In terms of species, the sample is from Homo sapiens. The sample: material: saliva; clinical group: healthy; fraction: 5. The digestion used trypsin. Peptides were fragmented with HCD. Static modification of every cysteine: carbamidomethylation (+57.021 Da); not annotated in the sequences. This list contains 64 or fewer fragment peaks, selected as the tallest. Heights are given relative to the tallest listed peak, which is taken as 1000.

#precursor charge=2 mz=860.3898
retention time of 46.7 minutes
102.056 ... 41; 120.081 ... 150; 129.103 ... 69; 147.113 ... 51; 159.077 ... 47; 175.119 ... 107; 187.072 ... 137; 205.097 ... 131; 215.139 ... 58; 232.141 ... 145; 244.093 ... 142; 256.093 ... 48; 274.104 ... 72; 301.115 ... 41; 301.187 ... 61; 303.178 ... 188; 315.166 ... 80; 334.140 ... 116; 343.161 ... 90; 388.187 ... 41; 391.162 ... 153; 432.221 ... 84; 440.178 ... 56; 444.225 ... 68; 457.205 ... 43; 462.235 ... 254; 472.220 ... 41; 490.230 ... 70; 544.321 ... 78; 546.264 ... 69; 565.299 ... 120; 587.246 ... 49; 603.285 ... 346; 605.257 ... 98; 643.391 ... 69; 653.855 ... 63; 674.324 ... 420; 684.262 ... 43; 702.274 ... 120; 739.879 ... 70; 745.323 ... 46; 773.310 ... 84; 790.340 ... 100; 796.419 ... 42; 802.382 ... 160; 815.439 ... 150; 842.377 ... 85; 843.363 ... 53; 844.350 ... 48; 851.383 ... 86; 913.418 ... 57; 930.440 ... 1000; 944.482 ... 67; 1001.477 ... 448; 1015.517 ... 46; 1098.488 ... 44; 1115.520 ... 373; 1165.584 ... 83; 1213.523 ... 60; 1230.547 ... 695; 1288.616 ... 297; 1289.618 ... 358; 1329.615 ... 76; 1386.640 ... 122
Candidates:
- FGQ(deam)GVDNAAGQAGNEAGR (high, 99%)
Source protein: Suprabasin (SBSN, Q6UWP8)
Measured neutral mass: 1718.765 Da
Peak identities:
m/z 102.056: immonium E
m/z 120.081: immonium F
m/z 159.077: internal GQ(deam)-CO
m/z 175.119: y1
m/z 187.072: internal GQ(deam)
m/z 205.097: b2
m/z 232.141: y2
m/z 244.093: internal NE
m/z 301.115: internal DNA
m/z 303.178: y3
m/z 334.140: b3
m/z 343.161: internal GQ(deam)GV
m/z 391.162: b4
m/z 432.221: y4
m/z 462.235: a5
m/z 472.220: b5-H2O
m/z 490.230: b5
m/z 546.264: y5
m/z 587.246: b6-H2O
m/z 603.285: y6
m/z 605.257: b6
m/z 674.324: y7
m/z 702.274: b7-NH3
m/z 773.310: b8-NH3
m/z 790.340: b8
m/z 802.382: y8
m/z 842.377: y9-NH3
m/z 843.363: b9-H2O
m/z 844.350: b9-NH3
m/z 851.383: p-H2O^2
m/z 913.418: y10-NH3
m/z 930.440: y10
m/z 1001.477: y11
m/z 1098.488: y12-NH3
m/z 1115.520: y12
m/z 1213.523: y13-NH3
m/z 1230.547: y13
m/z 1329.615: y14
m/z 1386.640: y15